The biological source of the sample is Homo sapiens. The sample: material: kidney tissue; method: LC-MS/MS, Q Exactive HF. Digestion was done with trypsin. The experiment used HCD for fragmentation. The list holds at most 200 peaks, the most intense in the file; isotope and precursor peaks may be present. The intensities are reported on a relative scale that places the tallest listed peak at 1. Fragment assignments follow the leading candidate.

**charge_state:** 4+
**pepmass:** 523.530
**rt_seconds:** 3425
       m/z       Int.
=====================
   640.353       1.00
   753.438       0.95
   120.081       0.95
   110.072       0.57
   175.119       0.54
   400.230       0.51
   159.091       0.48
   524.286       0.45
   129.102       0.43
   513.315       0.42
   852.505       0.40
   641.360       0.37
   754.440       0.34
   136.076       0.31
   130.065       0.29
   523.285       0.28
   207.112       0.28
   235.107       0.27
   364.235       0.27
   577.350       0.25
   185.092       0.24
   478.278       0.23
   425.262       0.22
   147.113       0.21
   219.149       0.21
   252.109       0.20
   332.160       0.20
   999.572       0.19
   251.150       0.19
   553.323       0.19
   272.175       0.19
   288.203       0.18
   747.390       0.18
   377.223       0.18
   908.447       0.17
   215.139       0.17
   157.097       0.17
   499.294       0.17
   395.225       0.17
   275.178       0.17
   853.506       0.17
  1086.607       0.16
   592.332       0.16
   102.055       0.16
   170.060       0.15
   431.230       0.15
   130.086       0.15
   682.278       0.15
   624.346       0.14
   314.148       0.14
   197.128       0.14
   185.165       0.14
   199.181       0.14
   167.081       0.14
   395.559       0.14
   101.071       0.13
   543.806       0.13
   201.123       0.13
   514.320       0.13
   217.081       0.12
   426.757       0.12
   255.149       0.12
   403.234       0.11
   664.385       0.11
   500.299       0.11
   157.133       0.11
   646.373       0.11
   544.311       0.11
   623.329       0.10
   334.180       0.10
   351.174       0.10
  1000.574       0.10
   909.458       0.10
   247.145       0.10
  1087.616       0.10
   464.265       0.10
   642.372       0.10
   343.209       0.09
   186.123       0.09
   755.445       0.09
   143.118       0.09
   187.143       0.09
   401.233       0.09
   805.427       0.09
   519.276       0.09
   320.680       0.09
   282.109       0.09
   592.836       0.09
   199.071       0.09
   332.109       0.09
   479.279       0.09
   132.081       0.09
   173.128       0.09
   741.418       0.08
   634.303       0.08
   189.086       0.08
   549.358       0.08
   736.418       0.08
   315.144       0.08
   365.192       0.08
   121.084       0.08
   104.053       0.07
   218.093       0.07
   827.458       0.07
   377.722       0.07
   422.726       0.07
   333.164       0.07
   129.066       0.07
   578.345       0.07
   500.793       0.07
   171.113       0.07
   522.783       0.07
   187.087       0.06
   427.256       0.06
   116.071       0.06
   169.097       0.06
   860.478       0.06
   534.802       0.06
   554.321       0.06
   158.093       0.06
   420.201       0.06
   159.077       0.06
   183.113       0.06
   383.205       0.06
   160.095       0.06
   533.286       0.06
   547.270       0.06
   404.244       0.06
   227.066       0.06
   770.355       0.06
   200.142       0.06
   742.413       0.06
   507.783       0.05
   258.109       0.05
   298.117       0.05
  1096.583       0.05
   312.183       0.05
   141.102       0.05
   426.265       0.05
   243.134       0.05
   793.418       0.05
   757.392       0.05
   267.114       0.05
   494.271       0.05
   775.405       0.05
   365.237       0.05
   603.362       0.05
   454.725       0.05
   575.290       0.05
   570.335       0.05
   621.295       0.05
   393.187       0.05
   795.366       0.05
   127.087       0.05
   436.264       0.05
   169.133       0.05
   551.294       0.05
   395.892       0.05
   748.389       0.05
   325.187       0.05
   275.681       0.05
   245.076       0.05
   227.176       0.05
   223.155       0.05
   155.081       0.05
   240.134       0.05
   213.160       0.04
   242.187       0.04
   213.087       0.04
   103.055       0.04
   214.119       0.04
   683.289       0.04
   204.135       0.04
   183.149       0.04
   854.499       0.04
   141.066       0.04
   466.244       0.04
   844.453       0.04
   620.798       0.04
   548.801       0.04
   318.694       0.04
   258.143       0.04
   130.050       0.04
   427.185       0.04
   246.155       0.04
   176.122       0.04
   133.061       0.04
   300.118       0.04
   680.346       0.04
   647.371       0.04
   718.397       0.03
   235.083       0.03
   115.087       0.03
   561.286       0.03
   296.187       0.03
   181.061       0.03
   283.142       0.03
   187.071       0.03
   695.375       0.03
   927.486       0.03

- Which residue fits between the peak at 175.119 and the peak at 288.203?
  The peaks are 113.084 apart, matching leucine or isoleucine (L/I) with residue mass 113.084.

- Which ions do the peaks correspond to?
  y1 +R = 175.119, y2 +I = 288.203, y3 +H = 425.262, y4 +Q = 553.323, y5 +S = 640.353, y5(2+) = 320.680, y6 +I = 753.438, y6(2+) = 377.223, y7 +V = 852.505, y7(2+) = 426.757, y8 +F = 999.572, y9 +S = 1086.607, y9(2+) = 543.806, y10(2+) +P = 592.332, y10(3+) = 395.225, b2 +IL = 227.176, b3 +H = 364.235, b4 +N = 478.278, b5 +V = 577.350, b7 +SE = 793.418, b8 +D = 908.447, b8(2+) = 454.725, y1-NH3 = 158.093, y5-NH3 = 623.329, y9-H2O(2+) = 534.802, b6-H2O = 646.373, b7-H2O = 775.405, a2 = 199.181, precursor-NH3(4+) = 519.276, int(PS-CO) = 157.097, int(PS-H2O) = 167.081, int(IS-CO) = 173.128, int(IS-H2O) = 183.113, int(PS) = 185.092, int(VI-CO) = 185.165, int(NV-CO) = 186.123, int(SE-CO) = 189.086, int(SE-H2O) = 199.071, int(IS) = 201.123, int(SF-CO) = 207.112, int(DP) = 213.087, int(VI) = 213.160, int(NV) = 214.119, int(SE) = 217.081, int(FV-CO) = 219.149, int(LH-CO) = 223.155, int(ED-H2O) = 227.066, int(SF) = 235.107, int(ED) = 245.076, int(FV) = 247.145, int(LH) = 251.150, int(HN) = 252.109, int(DPS-H2O) = 282.109, int(DPS) = 300.118, int(PSF-H2O) = 314.148, int(SED) = 332.109, int(PSF) = 332.160, int(LHN) = 365.192, int(PSFV) = 431.230, int(LHNV) = 464.265, int(ISQH) = 466.244, int(PSFVI) = 544.311, imm(Q) = 101.071, imm(E) = 102.055, imm(H) = 110.072, imm(F) = 120.081, imm(F) M+1 = 121.084, y1 M+1 = 176.122, int(PSF) M+1 = 333.164, b3 M+1 = 365.237, y6(2+) M+1 = 377.722, y10(3+) M+1 = 395.559, y10(3+) M+2 = 395.892, y3 M+1 = 426.265, y7(2+) M+1 = 427.256, b4 M+1 = 479.279, y4 M+1 = 554.321, y10(2+) M+1 = 592.836, y5 M+1 = 641.360, b6-H2O M+1 = 647.371, y6 M+1 = 754.440, y6 M+2 = 755.445, y7 M+1 = 853.506, b8 M+1 = 909.458, y8 M+1 = 1000.574, y9 M+1 = 1087.616

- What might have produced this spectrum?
  ILHNVSEDPSFVISQHIR - high

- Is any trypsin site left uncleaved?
  None were missed.